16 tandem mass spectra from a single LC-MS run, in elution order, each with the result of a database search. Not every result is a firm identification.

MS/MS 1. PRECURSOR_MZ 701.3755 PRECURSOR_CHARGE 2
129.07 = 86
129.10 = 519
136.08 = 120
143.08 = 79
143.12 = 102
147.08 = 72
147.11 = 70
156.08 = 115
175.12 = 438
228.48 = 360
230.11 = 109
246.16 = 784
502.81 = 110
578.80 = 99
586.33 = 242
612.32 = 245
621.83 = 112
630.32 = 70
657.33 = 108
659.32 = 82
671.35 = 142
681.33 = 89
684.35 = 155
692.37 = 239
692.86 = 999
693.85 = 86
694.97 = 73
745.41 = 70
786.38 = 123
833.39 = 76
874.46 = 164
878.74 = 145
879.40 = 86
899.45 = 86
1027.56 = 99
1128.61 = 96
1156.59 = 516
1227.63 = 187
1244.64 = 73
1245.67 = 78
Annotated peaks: 175.12 = y1; 246.16 = y2; 745.41 = y6; 874.46 = y7; 143.08 = b2; 230.11 = b3; 657.33 = b7; 786.38 = b8; 899.45 = b9; 1027.56 = b10; 1156.59 = b11; 578.80 = b11²⁺; 1227.63 = b12; 621.83 = y11-NH3²⁺; 1128.61 = a11; 692.37 = precursor-H2O²⁺; 692.86 = precursor-NH3²⁺
Rank 1: AASAAREELKEAR 99%
PTMs: none | Calculated mass: 1400.7372 Da | Matched intensity: 57% | Cleavages seen: 9 of 12 | From protein: Lamin-B2 (LMNB2, Q03252) | Neutral mass: 1400.736 Da

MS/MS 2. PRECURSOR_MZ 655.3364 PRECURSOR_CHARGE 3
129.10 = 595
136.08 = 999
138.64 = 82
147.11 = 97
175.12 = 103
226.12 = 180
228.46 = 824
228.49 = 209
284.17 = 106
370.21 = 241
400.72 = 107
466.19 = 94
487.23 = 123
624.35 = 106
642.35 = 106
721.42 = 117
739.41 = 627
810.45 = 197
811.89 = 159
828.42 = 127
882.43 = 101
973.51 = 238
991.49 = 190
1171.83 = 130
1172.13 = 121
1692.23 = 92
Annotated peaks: 147.11 = y1; 284.17 = y2; 642.35 = y5; 739.41 = y6; 370.21 = y6²⁺; 810.45 = y7; 973.51 = y8; 811.89 = y13²⁺; 828.42 = b7; 991.49 = b8; 129.10 = y1-H2O; 624.35 = y5-H2O; 136.08 = immonium Y
Rank 1: VNKPM(+15.99)ELYYAPTKEHK 99%
PTMs: oxidation on M5 | Calculated mass: 1962.9873 Da | Matched intensity: 62% | Cleavages seen: 8 of 15 | From protein: E3 ubiquitin-protein ligase RING2 (RNF2, Q99496) | Neutral mass: 1962.987 Da

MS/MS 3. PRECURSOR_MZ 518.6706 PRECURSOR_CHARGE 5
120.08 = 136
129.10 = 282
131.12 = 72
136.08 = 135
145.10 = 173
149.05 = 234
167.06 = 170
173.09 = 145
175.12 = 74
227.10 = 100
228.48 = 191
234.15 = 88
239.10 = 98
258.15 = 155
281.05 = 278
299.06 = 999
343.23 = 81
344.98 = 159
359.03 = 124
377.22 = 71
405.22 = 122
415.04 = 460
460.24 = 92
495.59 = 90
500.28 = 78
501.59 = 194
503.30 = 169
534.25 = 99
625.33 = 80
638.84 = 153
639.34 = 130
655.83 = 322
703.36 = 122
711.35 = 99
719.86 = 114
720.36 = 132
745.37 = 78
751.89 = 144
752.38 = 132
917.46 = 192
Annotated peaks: 234.15 = y2; 460.24 = y4; 638.84 = y12²⁺; 703.36 = y13²⁺; 751.89 = y14²⁺; 501.59 = y14³⁺; 173.09 = b2; 917.46 = b9; 129.10 = y1-H2O; 720.36 = b15-H2O²⁺; 145.10 = a2; 258.15 = internal-ASV
Rank 1: TASVLSKDDVAPESGDTTVKKPESK 90%
PTMs: none | Calculated mass: 2588.3181 Da | Matched intensity: 28% | Cleavages seen: 7 of 24 | From protein: Ribosomal L1 domain-containing protein 1 (RSL1D1, O76021) | Neutral mass: 2588.317 Da

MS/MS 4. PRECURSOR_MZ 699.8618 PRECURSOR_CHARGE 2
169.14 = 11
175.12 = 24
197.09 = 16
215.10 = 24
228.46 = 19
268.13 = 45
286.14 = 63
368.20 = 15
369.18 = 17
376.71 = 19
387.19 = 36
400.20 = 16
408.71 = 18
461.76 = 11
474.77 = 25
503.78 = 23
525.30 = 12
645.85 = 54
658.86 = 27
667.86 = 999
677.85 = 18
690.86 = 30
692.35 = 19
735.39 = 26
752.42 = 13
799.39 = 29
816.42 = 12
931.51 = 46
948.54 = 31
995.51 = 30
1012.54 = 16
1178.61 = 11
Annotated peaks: 175.12 = y1; 816.42 = y7; 408.71 = y7²⁺; 1012.54 = y9; 215.10 = b2; 286.14 = b3; 387.19 = b4; 752.42 = y7-CH4SO; 799.39 = y7-NH3; 376.71 = y7-CH4SO²⁺; 400.20 = y7-NH3²⁺; 948.54 = y9-CH4SO; 995.51 = y9-NH3; 197.09 = b2-H2O; 268.13 = b3-H2O; 369.18 = b4-H2O; 667.86 = precursor-CH4SO²⁺; 690.86 = precursor-H2O²⁺
Rank 1: (+42.01)-ATATPVPPRM(+15.99)GSR 90%
PTMs: acetylation on the N-terminus and oxidation on M10 | Calculated mass: 1397.7085 Da | Matched intensity: 82% | Cleavages seen: 5 of 12 | From protein: Lamin-B1 (LMNB1, P20700) | Neutral mass: 1397.709 Da

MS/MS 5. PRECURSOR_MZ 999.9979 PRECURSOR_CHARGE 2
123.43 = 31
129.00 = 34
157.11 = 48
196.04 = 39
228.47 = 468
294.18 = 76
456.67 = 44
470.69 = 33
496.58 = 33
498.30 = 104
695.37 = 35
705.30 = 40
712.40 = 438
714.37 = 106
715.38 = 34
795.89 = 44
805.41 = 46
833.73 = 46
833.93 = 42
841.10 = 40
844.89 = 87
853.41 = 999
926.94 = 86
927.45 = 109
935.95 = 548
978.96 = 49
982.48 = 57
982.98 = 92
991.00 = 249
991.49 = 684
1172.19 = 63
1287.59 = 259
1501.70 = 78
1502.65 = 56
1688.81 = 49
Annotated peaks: 294.18 = y2; 1287.59 = y10; 1501.70 = y12; 498.30 = b4; 712.40 = b6; 714.37 = b12²⁺; 795.89 = b13²⁺; 853.41 = b14²⁺; 926.94 = b15²⁺; 695.37 = b6-NH3; 1688.81 = b14-NH3; 844.89 = b14-NH3²⁺; 991.00 = precursor-H2O²⁺; 991.49 = precursor-NH3²⁺; 927.45 = b15²⁺ 13C
Rank 1: RLVEVDSSRQQEYDFK 90%
PTMs: none | Calculated mass: 1997.9807 Da | Matched intensity: 65% | Cleavages seen: 6 of 15 | From protein: Lamin-B2 (LMNB2, Q03252) | Neutral mass: 1997.981 Da

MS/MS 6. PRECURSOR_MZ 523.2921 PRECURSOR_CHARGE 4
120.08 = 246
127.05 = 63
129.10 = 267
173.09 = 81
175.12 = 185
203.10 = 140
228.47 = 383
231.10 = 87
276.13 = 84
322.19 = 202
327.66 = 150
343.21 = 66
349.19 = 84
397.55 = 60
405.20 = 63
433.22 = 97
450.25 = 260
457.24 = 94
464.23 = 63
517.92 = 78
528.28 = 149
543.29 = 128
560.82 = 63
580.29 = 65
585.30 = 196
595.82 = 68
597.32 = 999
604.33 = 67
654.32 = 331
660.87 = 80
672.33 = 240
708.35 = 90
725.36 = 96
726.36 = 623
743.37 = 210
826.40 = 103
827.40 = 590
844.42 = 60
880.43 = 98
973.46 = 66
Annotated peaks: 175.12 = y1; 343.21 = y3; 543.29 = y5; 560.82 = b10²⁺; 604.33 = b11²⁺; 660.87 = b12²⁺; 654.32 = y6-NH3; 327.66 = y6-NH3²⁺; 595.82 = b11-NH3²⁺
Rank 1: KDRLALSQAHSLVQAEAPR 90%
PTMs: none | Calculated mass: 2089.1392 Da | Matched intensity: 16% | Cleavages seen: 6 of 18 | From protein: Mitochondrial import inner membrane translocase subunit Tim29 (TIMM29, Q9BSF4) | Neutral mass: 2089.139 Da

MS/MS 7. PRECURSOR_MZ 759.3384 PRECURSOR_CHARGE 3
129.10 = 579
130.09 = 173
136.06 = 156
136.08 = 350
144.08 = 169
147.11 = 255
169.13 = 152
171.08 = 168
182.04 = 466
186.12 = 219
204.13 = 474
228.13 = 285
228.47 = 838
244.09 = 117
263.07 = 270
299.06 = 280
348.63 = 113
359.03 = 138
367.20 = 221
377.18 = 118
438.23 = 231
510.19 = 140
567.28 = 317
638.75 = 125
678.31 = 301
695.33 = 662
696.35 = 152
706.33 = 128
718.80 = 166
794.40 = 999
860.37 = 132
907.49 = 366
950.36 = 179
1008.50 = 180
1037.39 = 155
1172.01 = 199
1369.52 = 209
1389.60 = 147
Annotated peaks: 147.11 = y1; 204.13 = y2; 367.20 = y3; 438.23 = y4; 567.28 = y5; 695.33 = y6; 794.40 = y7; 907.49 = y8; 263.07 = b2; 950.36 = b8; 1037.39 = b9; 1369.52 = b13; 129.10 = y1-H2O; 130.09 = y1-NH3; 186.12 = y2-H2O; 678.31 = y6-NH3; 510.19 = b9-H2O²⁺; 228.13 = internal-VQ; 136.08 = immonium Y
Rank 1: DM(+15.99)EEDRASSSSGTIVQEAYGK 99%
PTMs: oxidation on M2 | Calculated mass: 2274.9910 Da | Matched intensity: 62% | Cleavages seen: 11 of 20 | From protein: Nesprin-2 (SYNE2, Q8WXH0) | Neutral mass: 2274.993 Da

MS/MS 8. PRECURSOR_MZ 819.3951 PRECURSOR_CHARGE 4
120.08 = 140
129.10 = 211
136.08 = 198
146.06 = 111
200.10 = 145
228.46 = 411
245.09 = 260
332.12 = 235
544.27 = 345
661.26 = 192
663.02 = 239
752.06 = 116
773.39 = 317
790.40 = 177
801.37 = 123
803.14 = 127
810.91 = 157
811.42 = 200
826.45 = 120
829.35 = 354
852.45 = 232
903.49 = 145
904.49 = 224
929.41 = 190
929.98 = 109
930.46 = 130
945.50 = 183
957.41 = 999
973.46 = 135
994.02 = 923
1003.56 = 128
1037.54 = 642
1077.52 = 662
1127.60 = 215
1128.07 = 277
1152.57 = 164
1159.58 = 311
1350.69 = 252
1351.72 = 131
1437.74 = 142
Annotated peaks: 852.45 = y16²⁺; 945.50 = y18²⁺; 994.02 = y19²⁺; 663.02 = y19³⁺; 1037.54 = y20²⁺; 1159.58 = y22²⁺; 773.39 = y22³⁺; 661.26 = b5; 829.35 = b7; 957.41 = b8; 129.10 = y1-H2O; 146.06 = a1; 929.41 = a8; 200.10 = internal-AQ; 245.09 = internal-PM(+15.99); 332.12 = internal-PM(+15.99)S; 136.08 = immonium Y
Rank 1: (+42.01)-MESRDPAQPM(+15.99)SPGEATQSGARPADRYGLLK 60%
Neutral mass: 3273.551 Da

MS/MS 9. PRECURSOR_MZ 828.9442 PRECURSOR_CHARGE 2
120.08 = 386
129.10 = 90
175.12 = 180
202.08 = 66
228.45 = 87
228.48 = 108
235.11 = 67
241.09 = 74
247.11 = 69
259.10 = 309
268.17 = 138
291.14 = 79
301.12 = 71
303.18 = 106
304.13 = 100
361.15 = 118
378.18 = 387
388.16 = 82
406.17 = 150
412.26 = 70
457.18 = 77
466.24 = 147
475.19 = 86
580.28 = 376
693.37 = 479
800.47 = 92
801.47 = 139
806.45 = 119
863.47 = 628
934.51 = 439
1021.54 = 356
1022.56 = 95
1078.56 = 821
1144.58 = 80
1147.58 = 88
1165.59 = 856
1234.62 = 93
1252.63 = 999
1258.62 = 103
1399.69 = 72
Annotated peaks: 412.26 = y4; 1258.62 = y12; 1144.58 = b11; 129.10 = y1-H2O; 268.17 = b3-H2O
Rank 1: ATILNTENLSSTPAPK 60%
Neutral mass: 1655.874 Da

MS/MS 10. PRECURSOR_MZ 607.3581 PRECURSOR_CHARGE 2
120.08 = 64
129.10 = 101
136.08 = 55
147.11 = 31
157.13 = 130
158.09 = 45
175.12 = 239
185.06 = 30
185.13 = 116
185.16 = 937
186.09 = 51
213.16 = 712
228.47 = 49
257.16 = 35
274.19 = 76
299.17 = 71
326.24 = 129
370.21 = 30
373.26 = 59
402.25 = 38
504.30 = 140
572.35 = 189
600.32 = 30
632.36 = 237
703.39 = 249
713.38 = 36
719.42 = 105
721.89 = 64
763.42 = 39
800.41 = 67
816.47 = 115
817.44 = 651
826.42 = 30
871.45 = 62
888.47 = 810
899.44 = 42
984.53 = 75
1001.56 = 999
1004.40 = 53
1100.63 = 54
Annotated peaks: 175.12 = y1; 274.19 = y2; 572.35 = y5; 703.39 = y6; 888.47 = y8; 1001.56 = y9; 1100.63 = y10; 213.16 = b2; 326.24 = b3; 158.09 = y1-NH3; 257.16 = y2-NH3; 871.45 = y8-NH3; 984.53 = y9-NH3; 185.16 = a2; 186.09 = internal-GQ; 299.17 = internal-LGQ
Rank 1: LVLGQMVQAVR 99%
PTMs: none | Calculated mass: 1212.7013 Da | Matched intensity: 67% | Cleavages seen: 7 of 10 | From protein: Putative uncharacterized protein LOC100129027 (Q6AWC8) | Neutral mass: 1212.702 Da

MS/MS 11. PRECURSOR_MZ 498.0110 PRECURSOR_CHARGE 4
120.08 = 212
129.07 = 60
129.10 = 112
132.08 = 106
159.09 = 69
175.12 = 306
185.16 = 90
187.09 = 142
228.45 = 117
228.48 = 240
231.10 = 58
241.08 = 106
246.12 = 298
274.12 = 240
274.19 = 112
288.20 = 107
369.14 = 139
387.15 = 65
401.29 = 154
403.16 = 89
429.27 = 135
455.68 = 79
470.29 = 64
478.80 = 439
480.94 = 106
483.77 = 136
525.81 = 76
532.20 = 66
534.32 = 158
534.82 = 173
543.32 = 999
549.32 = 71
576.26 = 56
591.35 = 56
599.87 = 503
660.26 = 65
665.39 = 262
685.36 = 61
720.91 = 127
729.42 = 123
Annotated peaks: 175.12 = y1; 288.20 = y2; 401.29 = y3; 429.27 = y7²⁺; 478.80 = y8²⁺; 543.32 = y9²⁺; 599.87 = y10²⁺; 665.39 = y11²⁺; 729.42 = y12²⁺; 274.12 = b2; 403.16 = b3; 532.20 = b4; 660.26 = b5; 470.29 = y8-NH3²⁺; 534.32 = y9-H2O²⁺; 591.35 = y10-NH3²⁺; 720.91 = y12-NH3²⁺; 246.12 = a2; 369.14 = internal-EEQ-H2O; 387.15 = internal-EEQ; 159.09 = immonium W; 534.82 = y9-H2O²⁺ 13C
Rank 1: SWEEQMIEVGRKDLLR 99%
PTMs: none | Calculated mass: 1988.0149 Da | Matched intensity: 71% | Cleavages seen: 11 of 15 | From protein: Transcription factor A, mitochondrial (TFAM, Q00059) | Neutral mass: 1988.015 Da

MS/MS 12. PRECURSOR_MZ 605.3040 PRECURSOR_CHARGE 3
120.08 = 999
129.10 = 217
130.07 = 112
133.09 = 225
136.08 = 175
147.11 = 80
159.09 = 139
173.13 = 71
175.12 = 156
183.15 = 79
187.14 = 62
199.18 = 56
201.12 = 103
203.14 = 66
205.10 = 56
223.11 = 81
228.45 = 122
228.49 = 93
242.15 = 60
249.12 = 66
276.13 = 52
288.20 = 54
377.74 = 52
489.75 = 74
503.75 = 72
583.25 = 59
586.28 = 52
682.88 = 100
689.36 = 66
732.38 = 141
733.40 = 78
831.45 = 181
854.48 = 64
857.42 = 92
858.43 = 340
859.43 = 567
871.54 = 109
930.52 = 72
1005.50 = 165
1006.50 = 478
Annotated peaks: 147.11 = y1; 732.38 = y6; 831.45 = y7; 930.52 = y8; 129.10 = y1-H2O; 583.25 = b7-H2O; 159.09 = immonium W
Rank 1: AGTGENAPWVVEDELVK 90%
PTMs: none | Calculated mass: 1812.8894 Da | Matched intensity: 15% | Cleavages seen: 4 of 16 | From protein: Tyrosine-protein kinase BAZ1B (BAZ1B, Q9UIG0) | Neutral mass: 1812.890 Da

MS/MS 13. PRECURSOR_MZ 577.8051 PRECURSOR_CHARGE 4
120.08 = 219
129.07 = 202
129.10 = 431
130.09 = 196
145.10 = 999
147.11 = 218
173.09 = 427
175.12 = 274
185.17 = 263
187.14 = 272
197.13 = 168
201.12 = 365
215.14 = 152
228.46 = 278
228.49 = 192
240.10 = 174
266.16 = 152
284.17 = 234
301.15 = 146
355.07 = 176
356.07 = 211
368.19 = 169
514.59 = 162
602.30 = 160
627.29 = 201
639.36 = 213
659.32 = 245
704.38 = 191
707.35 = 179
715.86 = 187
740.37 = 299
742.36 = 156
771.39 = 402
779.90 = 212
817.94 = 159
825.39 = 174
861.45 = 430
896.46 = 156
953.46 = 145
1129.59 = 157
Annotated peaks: 175.12 = y1; 639.36 = y10²⁺; 817.94 = y13²⁺; 861.45 = y14²⁺; 120.08 = immonium F
Rank 1: GSTLDLSDLEAEKLVMFQRR 60%
Neutral mass: 2307.191 Da

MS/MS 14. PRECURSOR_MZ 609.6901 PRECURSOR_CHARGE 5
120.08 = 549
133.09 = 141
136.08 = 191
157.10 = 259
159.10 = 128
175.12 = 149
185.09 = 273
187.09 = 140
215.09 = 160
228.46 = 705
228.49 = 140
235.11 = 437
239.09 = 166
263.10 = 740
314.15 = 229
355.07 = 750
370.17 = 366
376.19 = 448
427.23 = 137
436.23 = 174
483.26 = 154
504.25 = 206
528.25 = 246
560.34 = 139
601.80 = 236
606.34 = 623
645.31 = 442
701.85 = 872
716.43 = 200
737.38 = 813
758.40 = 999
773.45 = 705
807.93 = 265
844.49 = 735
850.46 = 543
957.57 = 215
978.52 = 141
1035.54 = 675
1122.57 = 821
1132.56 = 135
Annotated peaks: 175.12 = y1; 528.25 = y4; 235.11 = b4-NH3²⁺; 120.08 = immonium F
Rank 1: SQNRNGEFELMHVDEFIDELLHSER 60%
Neutral mass: 3043.414 Da
Probable second peptide in the scan: DFLAGGVAAAISK (2+, m/z 610.34): 263.10 = b2; 376.19 = b3; 504.25 = b5; 560.34 = y6; 716.43 = y8; 773.45 = y9; 844.49 = y10

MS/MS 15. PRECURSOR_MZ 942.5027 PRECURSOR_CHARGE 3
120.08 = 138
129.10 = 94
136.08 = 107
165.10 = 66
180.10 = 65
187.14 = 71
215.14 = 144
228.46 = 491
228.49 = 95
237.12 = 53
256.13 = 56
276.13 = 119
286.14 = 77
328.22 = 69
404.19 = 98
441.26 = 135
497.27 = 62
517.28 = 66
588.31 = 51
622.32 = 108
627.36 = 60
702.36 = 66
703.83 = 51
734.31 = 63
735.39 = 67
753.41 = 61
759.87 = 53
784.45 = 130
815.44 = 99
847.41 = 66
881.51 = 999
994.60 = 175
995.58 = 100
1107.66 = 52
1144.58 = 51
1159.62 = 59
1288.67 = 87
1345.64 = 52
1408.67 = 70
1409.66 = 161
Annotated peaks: 784.45 = y7; 881.51 = y8; 441.26 = y8²⁺; 994.60 = y9; 1107.66 = y10; 276.13 = b2; 404.19 = b3; 517.28 = b4; 588.31 = b5; 702.36 = b6; 815.44 = b7; 129.10 = y1-H2O; 622.32 = internal-PPALQD; 120.08 = immonium F
Rank 1: FQQLANISMSGNNLAEILPPALQDIK 90%
PTMs: none | Calculated mass: 2824.4793 Da | Matched intensity: 50% | Cleavages seen: 10 of 25 | From protein: Nesprin-2 (SYNE2, Q8WXH0) | Neutral mass: 2824.486 Da

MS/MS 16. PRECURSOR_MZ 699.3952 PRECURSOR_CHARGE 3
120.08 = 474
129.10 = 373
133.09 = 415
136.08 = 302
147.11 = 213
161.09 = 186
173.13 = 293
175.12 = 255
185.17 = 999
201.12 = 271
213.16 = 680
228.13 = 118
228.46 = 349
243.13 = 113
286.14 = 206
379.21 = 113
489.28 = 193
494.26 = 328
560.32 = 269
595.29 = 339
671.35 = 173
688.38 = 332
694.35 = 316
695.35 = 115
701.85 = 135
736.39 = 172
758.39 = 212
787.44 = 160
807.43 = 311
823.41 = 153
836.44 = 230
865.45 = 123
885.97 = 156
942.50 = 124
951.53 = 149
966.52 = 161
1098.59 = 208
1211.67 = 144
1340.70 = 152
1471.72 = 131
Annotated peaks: 147.11 = y1; 494.26 = y4; 823.41 = y7; 951.53 = y8; 1098.59 = y9; 1211.67 = y10; 1340.70 = y11; 1471.72 = y12; 736.39 = y12²⁺; 836.44 = y14²⁺; 885.97 = y15²⁺; 942.50 = y16²⁺; 213.16 = b2; 129.10 = y1-H2O; 966.52 = b17-H2O²⁺; 185.17 = a2; 173.13 = internal-SL-CO; 201.12 = internal-SL; 243.13 = internal-EL; 286.14 = internal-TPS; 120.08 = immonium F; 136.08 = immonium Y
Rank 1: LVIVSLMELFKDITPSYK 99%
PTMs: none | Calculated mass: 2095.1639 Da | Matched intensity: 59% | Cleavages seen: 11 of 17 | From protein: Nucleolar complex protein 3 homolog (NOC3L, Q8WTT2) | Neutral mass: 2095.164 Da

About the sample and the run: Source organism: Homo sapiens. Pull-down of endogenously NeonGreen-tagged DNA polymerase theta (Polθ) from nuclear extracts of HEK-293T knock-in cells to identify its binding partners, compared with the same beads incubated in extracts of untagged parental HEK cells. The study addresses how Polθ repairs DNA double-strand breaks in mitosis and interacts with homologous recombination proteins; three independent experiments were analysed. Proteolysis was carried out with trypsin. Acquired on Orbitrap Exploris 480 with HCD.